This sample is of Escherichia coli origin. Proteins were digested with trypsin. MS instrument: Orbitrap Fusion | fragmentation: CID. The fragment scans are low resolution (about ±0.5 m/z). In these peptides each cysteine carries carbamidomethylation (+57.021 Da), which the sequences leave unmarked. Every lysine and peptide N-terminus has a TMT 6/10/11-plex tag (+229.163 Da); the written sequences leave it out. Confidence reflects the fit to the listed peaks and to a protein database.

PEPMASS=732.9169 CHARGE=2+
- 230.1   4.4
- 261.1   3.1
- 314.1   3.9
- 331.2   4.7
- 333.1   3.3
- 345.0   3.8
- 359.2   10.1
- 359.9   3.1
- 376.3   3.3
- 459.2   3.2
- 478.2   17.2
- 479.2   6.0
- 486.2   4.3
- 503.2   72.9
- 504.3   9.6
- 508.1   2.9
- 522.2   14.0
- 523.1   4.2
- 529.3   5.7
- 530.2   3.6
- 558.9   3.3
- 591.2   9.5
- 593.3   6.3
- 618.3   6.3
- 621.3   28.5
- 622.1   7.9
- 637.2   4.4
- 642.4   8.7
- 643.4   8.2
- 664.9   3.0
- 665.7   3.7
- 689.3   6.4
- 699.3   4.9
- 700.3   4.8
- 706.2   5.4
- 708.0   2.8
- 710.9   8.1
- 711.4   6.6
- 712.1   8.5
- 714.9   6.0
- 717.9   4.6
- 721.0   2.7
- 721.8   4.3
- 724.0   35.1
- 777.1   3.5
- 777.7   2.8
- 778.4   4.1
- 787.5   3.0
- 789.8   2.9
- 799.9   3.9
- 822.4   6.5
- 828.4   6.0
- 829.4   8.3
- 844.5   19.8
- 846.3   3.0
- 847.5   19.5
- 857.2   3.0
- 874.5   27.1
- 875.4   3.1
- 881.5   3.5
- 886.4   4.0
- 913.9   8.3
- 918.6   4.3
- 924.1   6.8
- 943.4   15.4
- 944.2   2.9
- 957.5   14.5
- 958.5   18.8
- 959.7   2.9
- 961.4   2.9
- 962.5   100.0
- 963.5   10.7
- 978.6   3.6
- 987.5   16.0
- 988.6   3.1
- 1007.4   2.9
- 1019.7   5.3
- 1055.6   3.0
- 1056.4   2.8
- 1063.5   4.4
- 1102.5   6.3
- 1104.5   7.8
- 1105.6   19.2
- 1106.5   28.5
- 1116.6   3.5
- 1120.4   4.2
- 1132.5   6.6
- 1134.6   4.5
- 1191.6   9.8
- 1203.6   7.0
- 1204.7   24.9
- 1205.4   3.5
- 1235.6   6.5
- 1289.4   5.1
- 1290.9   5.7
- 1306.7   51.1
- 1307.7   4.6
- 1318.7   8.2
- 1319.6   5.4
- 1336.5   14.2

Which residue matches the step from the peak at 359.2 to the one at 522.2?
Subtraction gives 163.0, which matches the residue mass of tyrosine (Y) (163.1).

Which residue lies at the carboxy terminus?
Arginine [R].

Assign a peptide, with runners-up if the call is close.
EYVLIDTAGVR
Chance of being right: 0.99

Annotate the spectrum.
314.1 [y3-NH3]; 359.2 [b1]; 486.2 [y5-NH3]; 503.2 [y5]; 522.2 [b2]; 523.1 [b2 M+1]; 593.3 [a3]; 618.3 [y6]; 621.3 [b3]; 724.0 [precursor-H2O^2+]; 829.4 [b5-H2O]; 844.5 [y8]; 847.5 [b5]; 943.4 [y9]; 944.2 [y9 M+1]; 962.5 [b6]; 963.5 [b6 M+1]; 1063.5 [b7]; 1106.5 [y10]; 1116.6 [b8-H2O]; 1134.6 [b8]; 1191.6 [b9]

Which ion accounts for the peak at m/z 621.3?
m/z 621.3 corresponds to b3, i.e. the first 3 residues (EYV), charge 1+.

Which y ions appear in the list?
y5, y6, y8, y9 and y10.

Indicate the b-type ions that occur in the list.
b1, b2, b3, b5, b6, b7, b8 and b9.